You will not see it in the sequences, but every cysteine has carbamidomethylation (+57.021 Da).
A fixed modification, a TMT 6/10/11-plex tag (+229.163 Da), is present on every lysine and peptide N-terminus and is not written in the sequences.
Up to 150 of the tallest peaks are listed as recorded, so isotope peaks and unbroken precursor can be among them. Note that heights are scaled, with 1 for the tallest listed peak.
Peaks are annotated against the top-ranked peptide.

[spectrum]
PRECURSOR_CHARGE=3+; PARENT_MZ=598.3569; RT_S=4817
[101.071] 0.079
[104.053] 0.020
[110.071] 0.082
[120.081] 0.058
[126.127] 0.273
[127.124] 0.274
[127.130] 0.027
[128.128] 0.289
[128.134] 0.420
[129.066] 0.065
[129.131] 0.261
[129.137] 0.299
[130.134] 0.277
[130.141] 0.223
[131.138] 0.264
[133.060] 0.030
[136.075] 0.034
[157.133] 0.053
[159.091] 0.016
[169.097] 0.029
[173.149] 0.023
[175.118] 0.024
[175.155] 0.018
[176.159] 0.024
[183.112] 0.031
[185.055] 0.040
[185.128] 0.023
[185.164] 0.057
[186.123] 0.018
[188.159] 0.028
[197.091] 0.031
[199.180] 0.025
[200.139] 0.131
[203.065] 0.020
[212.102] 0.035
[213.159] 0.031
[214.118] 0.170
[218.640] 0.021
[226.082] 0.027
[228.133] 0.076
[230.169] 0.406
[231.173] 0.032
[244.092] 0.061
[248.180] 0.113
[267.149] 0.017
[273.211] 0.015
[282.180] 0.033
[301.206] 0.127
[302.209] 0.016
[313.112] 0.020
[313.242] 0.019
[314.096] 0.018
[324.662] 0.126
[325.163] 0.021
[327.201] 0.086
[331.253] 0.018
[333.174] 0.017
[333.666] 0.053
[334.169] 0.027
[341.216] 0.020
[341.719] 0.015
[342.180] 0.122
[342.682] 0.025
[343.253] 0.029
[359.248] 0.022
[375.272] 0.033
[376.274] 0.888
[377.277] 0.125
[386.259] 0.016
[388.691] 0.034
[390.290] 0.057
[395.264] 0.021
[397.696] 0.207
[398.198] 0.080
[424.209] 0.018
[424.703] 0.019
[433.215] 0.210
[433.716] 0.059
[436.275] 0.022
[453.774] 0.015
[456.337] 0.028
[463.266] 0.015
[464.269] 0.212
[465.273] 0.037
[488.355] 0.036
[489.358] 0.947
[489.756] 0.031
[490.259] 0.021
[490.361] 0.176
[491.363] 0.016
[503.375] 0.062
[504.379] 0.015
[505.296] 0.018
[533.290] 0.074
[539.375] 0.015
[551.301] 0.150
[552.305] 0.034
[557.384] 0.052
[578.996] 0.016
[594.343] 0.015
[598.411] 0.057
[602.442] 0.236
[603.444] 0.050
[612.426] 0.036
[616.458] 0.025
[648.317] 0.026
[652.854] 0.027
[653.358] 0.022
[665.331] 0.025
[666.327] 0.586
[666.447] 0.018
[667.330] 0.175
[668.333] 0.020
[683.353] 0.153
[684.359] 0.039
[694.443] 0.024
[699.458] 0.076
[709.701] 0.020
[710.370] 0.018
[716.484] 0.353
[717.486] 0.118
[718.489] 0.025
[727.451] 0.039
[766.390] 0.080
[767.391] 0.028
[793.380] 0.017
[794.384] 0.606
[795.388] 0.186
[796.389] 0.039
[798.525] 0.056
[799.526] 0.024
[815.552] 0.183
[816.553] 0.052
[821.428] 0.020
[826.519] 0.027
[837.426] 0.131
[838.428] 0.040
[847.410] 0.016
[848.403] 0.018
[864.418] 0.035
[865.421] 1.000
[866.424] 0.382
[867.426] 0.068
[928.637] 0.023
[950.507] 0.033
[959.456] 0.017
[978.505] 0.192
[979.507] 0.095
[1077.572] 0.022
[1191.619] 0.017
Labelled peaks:
y(1) +K	376.27
y(2) +L	489.36
y(3) +L	602.44
y(4) +N	716.48
y(5) +V	815.55
y(6) +I	928.64
b(1) +A	301.21
b(2) +Y	464.27
b(3) +S	551.30
b(4) +D	666.33
b(5) +Q	794.38
b(6) +A	865.42
b(7) +I	978.51
b(8) +V	1077.57
b(9) +N	1191.62
y(1)-NH3	359.25
y(4)-NH3	699.46
y(5)-NH3	798.53
b(3)-H2O	533.29
b(4)-H2O	648.32
b(6)-H2O	847.41
b(6)-NH3	848.40
a(1)	273.21
a(2)	436.28
a(5)	766.39
a(6)	837.43
a(7)	950.51
int AI-CO	157.13
int SD-H2O	185.06
int AI	185.13
int IV-CO	185.16
int VN-CO	186.12
int NL-CO	200.14
int SD	203.07
int IV	213.16
int VN	214.12
int NL	228.13
int DQ	244.09
int IVN	327.20
int NLL	341.22
immonium Q	101.07
immonium Y	136.08
cleaved tag	230.17
reporter ion	126.13
reporter ion	127.12
reporter ion	127.13
reporter ion	128.13
reporter ion	128.13
reporter ion	129.13
reporter ion	129.14
reporter ion	130.13
reporter ion	130.14
reporter ion	131.14
cleaved tag M+1	231.17
b(1) M+1	302.21
y(1) M+1	377.28
b(2) M+1	465.27
y(2) M+1	490.36
y(2) M+2	491.36
b(3) M+1	552.31
y(3) M+1	603.44
b(4) M+1	667.33
b(4) M+2	668.33
y(4) M+1	717.49
y(4) M+2	718.49
a(5) M+1	767.39
b(5) M+1	795.39
b(5) M+2	796.39
y(5)-NH3 M+1	799.53
y(5) M+1	816.55
a(6) M+1	838.43
b(6) M+1	866.42
b(6) M+2	867.43
b(7) M+1	979.51
Plausible peptides:
1. AYSDQAIVNLLK | 99%
Modifications: only the fixed ones
Calculated monoisotopic mass: 1792.0500 Da
Precursor mass error: -0.6 ppm
Bond coverage: 11 of 11
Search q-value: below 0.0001
Source protein: Stalled ribosome sensor GCN1 (Gcn1, E9PVA8)
Location: 2610-2621
Taxon: Mus musculus
Observed mass: 1792.049 Da

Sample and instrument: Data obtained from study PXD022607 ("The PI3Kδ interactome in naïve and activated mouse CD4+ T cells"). Biological source: Mus musculus. The sample: material: CD4+ T cell blasts; extract: streptavidin affinity purification; mixed: p110δ-AviTag vs control pull-down, unstimulated vs TCR-stimulated. Proteins were proteolysed with trypsin. Measured on Q Exactive Plus (HCD).